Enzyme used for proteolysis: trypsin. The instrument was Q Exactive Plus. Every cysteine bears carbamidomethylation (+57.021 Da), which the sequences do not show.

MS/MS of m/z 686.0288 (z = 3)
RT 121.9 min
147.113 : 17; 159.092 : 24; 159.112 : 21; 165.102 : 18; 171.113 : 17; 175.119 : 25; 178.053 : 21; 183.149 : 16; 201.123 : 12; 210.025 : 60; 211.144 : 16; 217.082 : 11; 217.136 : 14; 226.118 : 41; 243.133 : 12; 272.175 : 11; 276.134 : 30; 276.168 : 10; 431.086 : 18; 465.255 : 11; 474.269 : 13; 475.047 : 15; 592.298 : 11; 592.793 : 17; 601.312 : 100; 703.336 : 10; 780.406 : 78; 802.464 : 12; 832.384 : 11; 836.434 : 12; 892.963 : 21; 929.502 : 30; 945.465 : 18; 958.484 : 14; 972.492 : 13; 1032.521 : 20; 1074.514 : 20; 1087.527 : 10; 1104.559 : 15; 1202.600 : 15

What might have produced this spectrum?
IGTPQPLFKELENDEVAR
Estimated confidence: near certain, 99%
Could also be: none in contention

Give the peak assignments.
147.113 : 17 ?; 159.092 : 24 ?; 159.112 : 21 ?; 165.102 : 18 ?; 171.113 : 17 b2; 175.119 : 25 y1; 178.053 : 21 ?; 183.149 : 16 ?; 201.123 : 12 ?; 210.025 : 60 ?; 211.144 : 16 ?; 217.082 : 11 ?; 217.136 : 14 ?; 226.118 : 41 ?; 243.133 : 12 ?; 272.175 : 11 ?; 276.134 : 30 ?; 276.168 : 10 ?; 431.086 : 18 ?; 465.255 : 11 ?; 474.269 : 13 y4; 475.047 : 15 ?; 592.298 : 11 ?; 592.793 : 17 y10-18^2; 601.312 : 100 ?; 703.336 : 10 y6; 780.406 : 78 y13^2; 802.464 : 12 ?; 832.384 : 11 y7; 836.434 : 12 ?; 892.963 : 21 y15^2; 929.502 : 30 ?; 945.465 : 18 y8; 958.484 : 14 ?; 972.492 : 13 ?; 1032.521 : 20 ?; 1074.514 : 20 y9; 1087.527 : 10 ?; 1104.559 : 15 ?; 1202.600 : 15 y10